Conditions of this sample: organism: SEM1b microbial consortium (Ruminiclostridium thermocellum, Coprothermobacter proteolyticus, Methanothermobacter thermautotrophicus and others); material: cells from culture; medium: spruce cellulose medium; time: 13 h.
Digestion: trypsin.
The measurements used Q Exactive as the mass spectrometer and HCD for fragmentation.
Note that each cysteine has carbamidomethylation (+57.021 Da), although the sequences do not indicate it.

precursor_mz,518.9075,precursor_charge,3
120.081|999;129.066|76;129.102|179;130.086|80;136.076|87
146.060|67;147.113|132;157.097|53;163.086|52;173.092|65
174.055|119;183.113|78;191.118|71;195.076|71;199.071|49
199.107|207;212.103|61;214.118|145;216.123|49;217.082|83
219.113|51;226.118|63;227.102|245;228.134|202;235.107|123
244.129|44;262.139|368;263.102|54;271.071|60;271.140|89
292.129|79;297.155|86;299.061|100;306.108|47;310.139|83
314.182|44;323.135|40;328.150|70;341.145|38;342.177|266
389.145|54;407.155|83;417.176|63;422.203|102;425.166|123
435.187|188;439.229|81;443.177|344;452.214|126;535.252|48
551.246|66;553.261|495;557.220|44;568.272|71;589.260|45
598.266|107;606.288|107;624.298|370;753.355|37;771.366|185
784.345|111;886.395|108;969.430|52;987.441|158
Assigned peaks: y1 +K 147.113, y2 +D 262.139, y3 +W(kyn) 452.214, y4 +T 553.261, y5 +A 624.298, y6 +F 771.366, y7 +D 886.395, y8 +T 987.441, b2 +AG 129.066, b3 +V 228.134, b4 +N 342.177, b5 +P 439.229, b6 +E 568.272, b8 +TD 784.345, y1-H2O 129.102, y1-NH3 130.086, y2-H2O 244.129, y3-NH3 435.187, y4-H2O 535.252, y5-H2O 606.288, y6-H2O 753.355, y8-H2O 969.430, y10-H2O(2+) 598.266, b5-NH3 422.203, b6-NH3 551.246, a4 314.182, int. GV 157.097, int. AT 173.092, int. FA-CO 191.118, int. TD-H2O 199.071, int. PE-CO 199.107, int. NP 212.103, int. VN 214.118, int. TD 217.082, int. FA 219.113, int. PE 227.102, int. DF-CO 235.107, int. DF 263.102, int. GVN 271.140, int. TW(kyn) 292.129, int. W(kyn)D 306.108, int. PET-H2O 310.139, int. NPE-H2O 323.135, int. PET 328.150, int. NPE 341.145, int. TW(kyn)D-H2O 389.145, int. TW(kyn)D 407.155, int. PETD 443.177, imm. F 120.081
Suggested sequence: AGVNPETDFATW(kyn)DK
How sure: 0.90
Lower-ranked matches: n/a
Modifications: oxidation to kynurenine on W12
Theoretical neutral mass: 1553.6998 Da
Share of listed intensity explained: 86%
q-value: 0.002
Precursor neutral mass: 1553.701 Da
Order not shown by the fragments: A1-G2